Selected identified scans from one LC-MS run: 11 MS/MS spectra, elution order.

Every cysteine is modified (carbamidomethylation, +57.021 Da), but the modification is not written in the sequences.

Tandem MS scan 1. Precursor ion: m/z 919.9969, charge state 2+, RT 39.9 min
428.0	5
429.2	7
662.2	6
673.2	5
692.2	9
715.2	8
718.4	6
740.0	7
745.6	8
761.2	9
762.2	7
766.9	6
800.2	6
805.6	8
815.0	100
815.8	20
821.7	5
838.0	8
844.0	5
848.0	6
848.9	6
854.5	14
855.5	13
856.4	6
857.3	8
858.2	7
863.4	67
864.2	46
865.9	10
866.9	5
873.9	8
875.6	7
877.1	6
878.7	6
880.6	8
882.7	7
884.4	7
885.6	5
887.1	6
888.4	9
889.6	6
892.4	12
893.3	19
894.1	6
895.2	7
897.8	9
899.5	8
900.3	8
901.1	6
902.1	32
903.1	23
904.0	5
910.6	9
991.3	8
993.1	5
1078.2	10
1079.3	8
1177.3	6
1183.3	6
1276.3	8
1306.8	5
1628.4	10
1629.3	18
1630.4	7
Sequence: IPPPSAVVSGPTATTAASSK (fairly confident, 90%)
Modifications: none
Backbone bonds with an ion: 6 of 19
Neutral mass: 1837.979 Da
Ion assignments: y18(2+) at 815.0, y19(2+) at 863.4, y12 at 1078.2, y18 at 1628.4, precursor-H2O(2+) at 910.6, b8 at 761.2, y18-H2O(2+) at 805.6, y14 at 1276.3, y12 13C at 1079.3, y11 at 991.3, b10-H2O at 887.1, b7 at 662.2, y13 at 1177.3, b9 at 848.0

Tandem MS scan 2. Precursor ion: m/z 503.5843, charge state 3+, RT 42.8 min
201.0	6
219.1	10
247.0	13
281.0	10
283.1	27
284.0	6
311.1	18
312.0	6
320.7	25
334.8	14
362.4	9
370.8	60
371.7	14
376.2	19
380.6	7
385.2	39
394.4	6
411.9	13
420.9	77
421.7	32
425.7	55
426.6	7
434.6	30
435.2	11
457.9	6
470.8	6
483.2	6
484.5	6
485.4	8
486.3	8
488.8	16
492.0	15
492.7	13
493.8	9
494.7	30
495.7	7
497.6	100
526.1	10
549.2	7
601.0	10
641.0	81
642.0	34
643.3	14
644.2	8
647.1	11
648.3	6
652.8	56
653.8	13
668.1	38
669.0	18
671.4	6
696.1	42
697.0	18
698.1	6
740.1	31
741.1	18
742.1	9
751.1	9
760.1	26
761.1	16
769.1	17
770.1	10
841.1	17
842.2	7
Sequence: GFGHIGVTVDDTYK (fairly confident, 90%)
Modifications: none
Backbone bonds with an ion: 6 of 13
Neutral mass: 1507.731 Da
Ion assignments: precursor-H2O(3+) at 497.6, y5 at 641.0, y7(2+) at 420.9, y12(2+) at 652.8, b9-H2O(2+) at 425.7, b8(2+) at 385.2, b7 at 668.1, y5 13C at 642.0, y6 at 740.1, b9(2+) at 434.6, b8-H2O(2+) at 376.2, b7 13C at 669.0, y6 13C at 741.1, b8 at 769.1, y7 at 841.1, b10(2+) at 492.0, b7(2+) at 334.8, y4 at 526.1, b8 13C at 770.1, y7 13C at 842.2, y8(2+) at 470.8, b10-H2O(2+) at 483.2

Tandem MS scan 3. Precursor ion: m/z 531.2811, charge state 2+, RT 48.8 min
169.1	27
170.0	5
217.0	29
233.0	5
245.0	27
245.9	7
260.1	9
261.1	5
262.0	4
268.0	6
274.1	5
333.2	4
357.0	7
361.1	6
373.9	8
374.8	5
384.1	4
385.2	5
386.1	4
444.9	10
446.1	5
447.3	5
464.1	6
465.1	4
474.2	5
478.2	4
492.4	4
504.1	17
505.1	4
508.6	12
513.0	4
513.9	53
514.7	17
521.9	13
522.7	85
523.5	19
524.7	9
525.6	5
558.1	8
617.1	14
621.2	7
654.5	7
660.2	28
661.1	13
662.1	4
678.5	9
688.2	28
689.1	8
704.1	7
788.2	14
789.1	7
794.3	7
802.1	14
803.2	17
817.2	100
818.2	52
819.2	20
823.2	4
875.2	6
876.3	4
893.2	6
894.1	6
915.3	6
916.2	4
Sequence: LMEAIEDLK (confident, 99%)
Modifications: none
Backbone bonds with an ion: 6 of 8
Neutral mass: 1060.548 Da
Ion assignments: y7 at 817.2, y7 13C at 818.2, a2 at 217.0, y6 at 688.2, b2 at 245.0, y4 at 504.1, b7 at 802.1, y5 at 617.1, precursor-H2O(2+) at 521.9, b4 at 444.9, y2 at 260.1, b3 at 373.9, b5 at 558.1, y6 13C at 689.1, b8 at 915.3, b8 13C at 916.2, y4 13C at 505.1

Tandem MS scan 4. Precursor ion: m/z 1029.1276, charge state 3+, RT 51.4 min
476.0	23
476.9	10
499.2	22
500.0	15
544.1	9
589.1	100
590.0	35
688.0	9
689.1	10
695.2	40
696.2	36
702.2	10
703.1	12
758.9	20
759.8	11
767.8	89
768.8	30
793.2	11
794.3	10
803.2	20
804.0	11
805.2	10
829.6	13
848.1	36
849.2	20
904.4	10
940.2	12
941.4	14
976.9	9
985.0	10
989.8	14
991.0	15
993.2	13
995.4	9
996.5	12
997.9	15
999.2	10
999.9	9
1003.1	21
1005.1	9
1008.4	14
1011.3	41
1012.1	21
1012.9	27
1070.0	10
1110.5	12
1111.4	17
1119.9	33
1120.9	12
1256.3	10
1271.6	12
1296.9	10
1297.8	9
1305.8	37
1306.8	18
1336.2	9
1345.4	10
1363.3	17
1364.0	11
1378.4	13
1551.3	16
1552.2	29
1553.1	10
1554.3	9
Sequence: SSGVNVQYYEHESAPTGTCAVCIVDGER (fairly confident, 90%)
Modifications: only the fixed ones
Backbone bonds with an ion: 11 of 27
Neutral mass: 3084.361 Da
Ion assignments: y14(2+) at 767.8, b24(2+) at 1305.8, y7 at 848.1, b21(2+) at 1119.9, y4 at 476.0, y7 13C at 849.2, y15(2+) at 803.2, b25(2+) at 1363.3, b14 at 1551.3, y24(2+) at 1378.4, y22(2+) at 1271.6, b20(2+) at 1070.0, b23(2+) at 1256.3, y4 13C at 476.9, y12 at 1336.2, y6 at 688.0, b6 at 544.1

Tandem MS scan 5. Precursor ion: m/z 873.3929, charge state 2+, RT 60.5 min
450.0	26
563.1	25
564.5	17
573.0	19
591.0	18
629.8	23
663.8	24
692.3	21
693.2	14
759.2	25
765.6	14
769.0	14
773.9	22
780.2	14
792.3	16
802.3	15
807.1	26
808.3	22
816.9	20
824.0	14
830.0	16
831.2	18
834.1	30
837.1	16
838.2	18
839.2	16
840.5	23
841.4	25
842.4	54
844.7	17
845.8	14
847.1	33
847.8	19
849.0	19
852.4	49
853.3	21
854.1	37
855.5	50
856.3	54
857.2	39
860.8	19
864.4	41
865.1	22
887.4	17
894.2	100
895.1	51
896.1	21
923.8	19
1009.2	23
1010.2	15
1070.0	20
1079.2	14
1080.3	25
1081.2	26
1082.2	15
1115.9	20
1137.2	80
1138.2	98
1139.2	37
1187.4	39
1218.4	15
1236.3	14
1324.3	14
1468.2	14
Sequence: YGSDSVGWSDEIQFR (confident, 99%)
Modifications: none
Backbone bonds with an ion: 8 of 14
Neutral mass: 1744.771 Da
Ion assignments: y7 at 894.2, y9 at 1137.2, y7 13C at 895.1, b8 at 852.4, precursor-H2O(2+) at 864.4, b8-H2O at 834.1, y6 at 807.1, y3 at 450.0, y8 at 1080.3, y4 at 563.1, y5 at 692.3, b8 13C at 853.3, b6-H2O at 591.0, y10-H2O at 1218.4, y10 at 1236.3

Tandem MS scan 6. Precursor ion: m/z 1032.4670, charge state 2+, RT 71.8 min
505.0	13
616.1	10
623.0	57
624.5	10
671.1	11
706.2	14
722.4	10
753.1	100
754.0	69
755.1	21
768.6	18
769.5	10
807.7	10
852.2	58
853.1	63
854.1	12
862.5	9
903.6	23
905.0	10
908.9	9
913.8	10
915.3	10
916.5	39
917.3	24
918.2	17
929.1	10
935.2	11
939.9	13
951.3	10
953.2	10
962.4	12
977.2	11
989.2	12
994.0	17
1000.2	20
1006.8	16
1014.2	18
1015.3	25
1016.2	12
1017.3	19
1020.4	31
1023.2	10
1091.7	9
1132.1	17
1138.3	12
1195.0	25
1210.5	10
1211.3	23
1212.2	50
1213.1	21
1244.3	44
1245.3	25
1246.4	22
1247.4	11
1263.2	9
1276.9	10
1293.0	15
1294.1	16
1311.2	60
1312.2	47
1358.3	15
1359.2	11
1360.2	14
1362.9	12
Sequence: IM[Oxidation]WGSDFPYVVPECGYK (fairly confident, 90%)
Modifications: oxidation on M2
Backbone bonds with an ion: 5 of 16
Neutral mass: 2062.919 Da
Ion assignments: y6 at 753.1, b7 at 853.1, y7 at 852.2, b10 at 1212.2, y10 at 1211.3, b10 13C at 1213.1, y11 at 1358.3, b6 at 706.2, b7 13C at 854.1, y11 13C at 1359.2, precursor-H2O(2+) at 1023.2, y8 at 951.3

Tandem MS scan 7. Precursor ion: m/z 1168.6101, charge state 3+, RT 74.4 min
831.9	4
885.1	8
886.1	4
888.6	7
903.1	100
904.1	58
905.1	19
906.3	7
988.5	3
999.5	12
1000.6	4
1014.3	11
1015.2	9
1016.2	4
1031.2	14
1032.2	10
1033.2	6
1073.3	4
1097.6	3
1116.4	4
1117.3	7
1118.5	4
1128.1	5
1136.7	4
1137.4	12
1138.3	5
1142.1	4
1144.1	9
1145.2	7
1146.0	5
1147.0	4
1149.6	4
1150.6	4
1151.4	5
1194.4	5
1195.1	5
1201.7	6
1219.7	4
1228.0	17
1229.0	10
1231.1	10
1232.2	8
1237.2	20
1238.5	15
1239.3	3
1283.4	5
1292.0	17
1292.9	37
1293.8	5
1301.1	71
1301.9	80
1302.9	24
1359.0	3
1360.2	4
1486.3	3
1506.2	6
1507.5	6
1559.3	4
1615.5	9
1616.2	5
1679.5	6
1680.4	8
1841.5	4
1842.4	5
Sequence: GTITLSVTQSKPETGEVIGVFQSLQPSDTDLGAK (fairly confident, 90%)
Modifications: none
Backbone bonds with an ion: 8 of 33
Neutral mass: 3502.808 Da
Ion assignments: y9 at 903.1, y25(2+) at 1301.9, b25(2+) at 1301.1, y9 13C at 904.1, b24(2+) at 1237.2, b25-H2O(2+) at 1292.0, b24-H2O(2+) at 1228.0, y10 at 1031.2, b20(2+) at 999.5, y12 at 1231.1, y10 13C at 1032.2, b31(2+) at 1615.5, y11 at 1144.1, y12 13C at 1232.2, y9-H2O at 885.1, y11 13C at 1145.2, y23(2+) at 1194.4, b11 at 1116.4

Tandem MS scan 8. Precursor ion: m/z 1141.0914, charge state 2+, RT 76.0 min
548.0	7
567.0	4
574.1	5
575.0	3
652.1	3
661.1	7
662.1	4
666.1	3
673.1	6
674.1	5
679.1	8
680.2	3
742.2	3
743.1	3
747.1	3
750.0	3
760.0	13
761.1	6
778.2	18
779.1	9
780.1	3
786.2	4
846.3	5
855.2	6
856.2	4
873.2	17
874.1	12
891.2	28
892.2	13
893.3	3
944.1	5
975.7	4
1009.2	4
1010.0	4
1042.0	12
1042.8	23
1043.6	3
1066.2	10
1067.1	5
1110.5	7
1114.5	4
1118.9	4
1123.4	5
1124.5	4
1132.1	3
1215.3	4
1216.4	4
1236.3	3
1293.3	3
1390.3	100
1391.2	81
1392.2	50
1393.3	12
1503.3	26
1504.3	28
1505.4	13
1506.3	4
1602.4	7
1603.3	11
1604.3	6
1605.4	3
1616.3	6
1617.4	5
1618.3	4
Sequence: SSYDLIVLPGGLGGAQTFAASEK (fairly confident, 90%)
Modifications: none
Backbone bonds with an ion: 8 of 22
Neutral mass: 2280.168 Da
Ion assignments: y15 at 1390.3, y15 13C at 1391.2, b8 at 891.2, y16 13C at 1504.3, y16 at 1503.3, b7 at 778.2, b8-H2O at 873.2, b8 13C at 892.2, b7-H2O at 760.0, b8-H2O 13C at 874.1, y11 at 1066.2, b7 13C at 779.1, b6 at 679.1, b5-H2O at 548.0, b6-H2O at 661.1, b7-H2O 13C at 761.1, y11 13C at 1067.1, y10 at 1009.2, b12 at 1215.3, y13 at 1236.3, y14 at 1293.3, a7 at 750.0, b6 13C at 680.2, y6 at 652.1

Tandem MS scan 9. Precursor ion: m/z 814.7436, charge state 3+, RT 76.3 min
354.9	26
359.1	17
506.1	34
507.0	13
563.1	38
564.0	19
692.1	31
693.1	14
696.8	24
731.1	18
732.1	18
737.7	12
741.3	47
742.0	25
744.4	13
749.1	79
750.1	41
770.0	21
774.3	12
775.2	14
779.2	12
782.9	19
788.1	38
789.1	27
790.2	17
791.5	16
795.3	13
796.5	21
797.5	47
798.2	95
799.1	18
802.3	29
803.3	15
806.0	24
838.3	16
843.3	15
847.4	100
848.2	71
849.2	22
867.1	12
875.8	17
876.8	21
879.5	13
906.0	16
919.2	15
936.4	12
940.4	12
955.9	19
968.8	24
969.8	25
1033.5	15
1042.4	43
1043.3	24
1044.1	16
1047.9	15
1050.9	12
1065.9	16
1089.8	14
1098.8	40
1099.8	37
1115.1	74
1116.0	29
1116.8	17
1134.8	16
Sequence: NVVDGSTTYDSATVAIVGEGFLAR (fairly confident, 90%)
Modifications: none
Backbone bonds with an ion: 10 of 23
Neutral mass: 2441.209 Da
Ion assignments: b17(2+) at 847.4, b16(2+) at 798.2, y7 at 749.1, y22(2+) at 1115.1, y8 at 848.2, b15(2+) at 741.3, b21(2+) at 1042.4, y7 13C at 750.1, b22(2+) at 1098.8, y5 at 563.1, y4 at 506.1, y6 at 692.1, b20(2+) at 968.8, y8 13C at 849.2, b18(2+) at 875.8, y3 at 359.1, b17-H2O(2+) at 838.3, b21-H2O(2+) at 1033.5, b9-H2O at 919.2, y6 13C at 693.1, y4 13C at 507.0, b19(2+) at 940.4, b8 at 774.3

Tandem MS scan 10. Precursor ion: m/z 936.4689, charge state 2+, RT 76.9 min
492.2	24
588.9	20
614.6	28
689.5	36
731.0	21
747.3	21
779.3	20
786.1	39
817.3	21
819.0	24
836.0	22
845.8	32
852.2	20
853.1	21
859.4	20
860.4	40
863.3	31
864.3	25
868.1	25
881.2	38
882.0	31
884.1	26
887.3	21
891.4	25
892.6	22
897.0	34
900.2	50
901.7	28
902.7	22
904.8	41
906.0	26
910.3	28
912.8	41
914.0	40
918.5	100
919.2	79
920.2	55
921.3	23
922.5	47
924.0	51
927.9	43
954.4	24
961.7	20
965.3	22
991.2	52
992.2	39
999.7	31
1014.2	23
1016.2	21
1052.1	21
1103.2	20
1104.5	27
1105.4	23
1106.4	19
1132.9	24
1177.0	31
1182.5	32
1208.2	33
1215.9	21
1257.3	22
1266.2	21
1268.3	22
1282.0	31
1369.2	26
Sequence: GEFGITYLATDLVTDEK (fairly confident, 90%)
Modifications: none
Backbone bonds with an ion: 4 of 16
Neutral mass: 1870.923 Da
Ion assignments: y9 at 991.2, y9 13C at 992.2, b8 at 881.2, y10 at 1104.5, y4 at 492.2, y7 at 819.0, y10 13C at 1105.4

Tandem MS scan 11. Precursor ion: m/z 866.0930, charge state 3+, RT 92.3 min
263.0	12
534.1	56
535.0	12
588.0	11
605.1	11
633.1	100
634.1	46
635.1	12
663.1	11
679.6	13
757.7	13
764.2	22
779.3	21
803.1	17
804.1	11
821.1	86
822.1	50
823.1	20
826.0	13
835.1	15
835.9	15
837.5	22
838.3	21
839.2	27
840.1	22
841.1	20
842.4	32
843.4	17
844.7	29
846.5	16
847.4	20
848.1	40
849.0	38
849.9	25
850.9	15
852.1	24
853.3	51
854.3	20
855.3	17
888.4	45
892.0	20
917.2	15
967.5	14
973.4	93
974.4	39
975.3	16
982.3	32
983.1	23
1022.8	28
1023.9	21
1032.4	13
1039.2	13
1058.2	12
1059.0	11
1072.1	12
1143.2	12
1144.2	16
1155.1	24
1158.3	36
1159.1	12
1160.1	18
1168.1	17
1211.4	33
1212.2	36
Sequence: VYAEAVPSVLDAAAAEFAGTEDMIR (fairly confident, 90%)
Modifications: none
Backbone bonds with an ion: 9 of 24
Neutral mass: 2595.257 Da
Ion assignments: b6 at 633.1, y7 at 821.1, y4 or b5 at 534.1, b17(2+) at 853.3, y7 13C at 822.1, b6 13C at 634.1, b18(2+) at 888.4, b24(2+) at 1211.4, y19(2+) at 982.3, b23(2+) at 1155.1, y6 at 764.2, b16(2+) at 779.3, y7-H2O at 803.1, b20(2+) at 967.5, y9 at 1039.2, y20(2+) or b21(2+) at 1032.4, b2 at 263.0, y5 at 663.1, y7-H2O 13C at 804.1

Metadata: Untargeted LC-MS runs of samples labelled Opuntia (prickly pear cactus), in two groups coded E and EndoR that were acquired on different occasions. Cleaved with trypsin. MS2 fragmentation method: CID. Expect fragment mass errors of up to 0.5 m/z.